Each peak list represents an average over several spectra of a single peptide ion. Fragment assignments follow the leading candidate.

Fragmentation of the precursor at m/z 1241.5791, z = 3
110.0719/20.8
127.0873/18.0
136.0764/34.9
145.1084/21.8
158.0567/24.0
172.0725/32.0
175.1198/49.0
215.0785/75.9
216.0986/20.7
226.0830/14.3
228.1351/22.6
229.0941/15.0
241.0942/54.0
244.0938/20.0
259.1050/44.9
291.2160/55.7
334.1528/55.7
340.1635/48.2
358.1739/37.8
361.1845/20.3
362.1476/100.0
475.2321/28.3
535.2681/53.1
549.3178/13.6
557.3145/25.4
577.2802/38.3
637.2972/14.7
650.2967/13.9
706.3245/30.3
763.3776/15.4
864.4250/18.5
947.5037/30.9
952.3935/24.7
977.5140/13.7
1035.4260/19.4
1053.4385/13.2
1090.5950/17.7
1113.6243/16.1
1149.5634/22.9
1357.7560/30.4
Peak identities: 136.0764 immonium Y, 145.1084 cleaved tag, 175.1198 y1, 549.3178 y4, 557.3145 y7++, 577.2802 b4, 706.3245 b5, 952.3935 b7, 1035.4260 b8-H2O, 1053.4385 b8, 1113.6243 y7
Leading candidate: [iTRAQ4plex]-MSVDEMDTIINELC[Carbamidomethyl]NNDENIDYK[iTRAQ4plex]EFLNR (strong)
Backbone bonds with an ion: 7 of 27
Order not shown by the fragments: M1-D4, M6-D7, I9-D21, Y22-E24, F25-N27

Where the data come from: Origin (species): Plasmodium falciparum. Acquired with HCD fragmentation.